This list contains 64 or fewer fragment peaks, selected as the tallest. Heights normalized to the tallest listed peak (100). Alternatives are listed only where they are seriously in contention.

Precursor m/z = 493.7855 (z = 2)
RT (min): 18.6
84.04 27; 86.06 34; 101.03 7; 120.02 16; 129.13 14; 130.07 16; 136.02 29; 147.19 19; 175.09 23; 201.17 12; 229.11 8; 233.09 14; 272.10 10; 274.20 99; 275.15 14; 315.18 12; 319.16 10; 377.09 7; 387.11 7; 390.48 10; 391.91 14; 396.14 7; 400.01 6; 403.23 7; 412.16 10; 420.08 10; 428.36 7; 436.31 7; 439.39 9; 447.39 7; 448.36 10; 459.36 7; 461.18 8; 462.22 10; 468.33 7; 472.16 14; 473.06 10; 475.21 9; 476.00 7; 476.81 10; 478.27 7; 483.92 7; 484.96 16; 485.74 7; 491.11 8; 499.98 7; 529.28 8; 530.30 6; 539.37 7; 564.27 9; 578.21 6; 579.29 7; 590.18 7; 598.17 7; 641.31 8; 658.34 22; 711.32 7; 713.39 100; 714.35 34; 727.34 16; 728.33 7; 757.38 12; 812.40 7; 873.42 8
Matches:
1) EVGGEKIVR [uncertain, 60%]
Fragment assignments:
m/z 713.39: b7
m/z 274.20: y2
m/z 714.35: b7 M+1
m/z 86.06: imm(L/I)
m/z 175.09: y1
m/z 484.96: parent-H2O++
m/z 472.16: b5
m/z 201.17: a2
m/z 229.11: b2
m/z 387.11: y3
m/z 812.40: b8

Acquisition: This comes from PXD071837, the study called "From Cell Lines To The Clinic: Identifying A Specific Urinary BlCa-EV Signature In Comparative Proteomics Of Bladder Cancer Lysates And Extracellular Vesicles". The material is from Homo sapiens. Peptides were generated by digestion with trypsin. Instrument = Orbitrap Eclipse; fragmentation = HCD. Low-resolution MS/MS; allow 0.5 m/z on fragment masses.